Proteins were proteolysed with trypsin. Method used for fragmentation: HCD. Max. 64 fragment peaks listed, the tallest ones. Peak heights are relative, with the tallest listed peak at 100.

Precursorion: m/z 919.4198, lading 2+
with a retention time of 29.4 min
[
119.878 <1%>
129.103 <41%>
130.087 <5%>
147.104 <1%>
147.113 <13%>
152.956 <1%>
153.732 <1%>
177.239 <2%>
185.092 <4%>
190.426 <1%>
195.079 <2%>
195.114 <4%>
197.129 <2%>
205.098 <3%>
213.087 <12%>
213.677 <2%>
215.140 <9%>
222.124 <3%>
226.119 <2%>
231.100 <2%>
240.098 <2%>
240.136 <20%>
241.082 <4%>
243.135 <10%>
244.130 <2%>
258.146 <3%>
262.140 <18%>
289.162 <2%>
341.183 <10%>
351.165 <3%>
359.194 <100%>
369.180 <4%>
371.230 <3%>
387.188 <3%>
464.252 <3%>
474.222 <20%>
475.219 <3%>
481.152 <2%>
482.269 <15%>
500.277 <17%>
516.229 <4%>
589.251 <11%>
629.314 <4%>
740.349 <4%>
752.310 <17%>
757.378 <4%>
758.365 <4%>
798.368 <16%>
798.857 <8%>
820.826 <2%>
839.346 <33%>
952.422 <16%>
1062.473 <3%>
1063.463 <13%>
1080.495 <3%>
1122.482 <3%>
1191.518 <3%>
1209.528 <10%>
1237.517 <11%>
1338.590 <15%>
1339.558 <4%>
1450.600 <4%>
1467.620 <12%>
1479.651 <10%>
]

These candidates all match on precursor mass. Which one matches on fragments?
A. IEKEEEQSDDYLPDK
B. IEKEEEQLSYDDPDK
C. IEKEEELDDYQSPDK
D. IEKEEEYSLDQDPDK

It's B: IEKEEEQLSYDDPDK. Matching b and y ions: 15 for A, 19 for B, 14 for C and 15 for D.

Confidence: secure
Ions assigned: 359.194 = y3, 129.103 = y1-H2O, 839.346 = y7, 474.222 = y4, 240.136 = internal EK-H2O, 262.140 = y2, 500.277 = b4, 752.310 = y6, 798.368 = y13++, 952.422 = y8, 482.269 = b4-H2O, 1338.590 = y11, 1063.463 = y9-NH3, 147.113 = y1, 213.087 = internal DP, 1467.620 = y12, 589.251 = y5, 341.183 = y3-H2O, 1479.651 = b12, 1209.528 = y10, 243.135 = b2, 215.140 = a2, 130.087 = y1-NH3, 740.349 = b6-H2O, 1450.600 = y12-NH3, 516.229 = internal EKEE, 758.365 = b6, 185.092 = internal DP-CO, 369.180 = internal EKE-H2O, 629.314 = b5, 371.230 = b3, 1191.518 = y10-H2O, 387.188 = internal EKE, 258.146 = internal EK, 1080.495 = y9, 1062.473 = y9-H2O, 244.130 = y2-H2O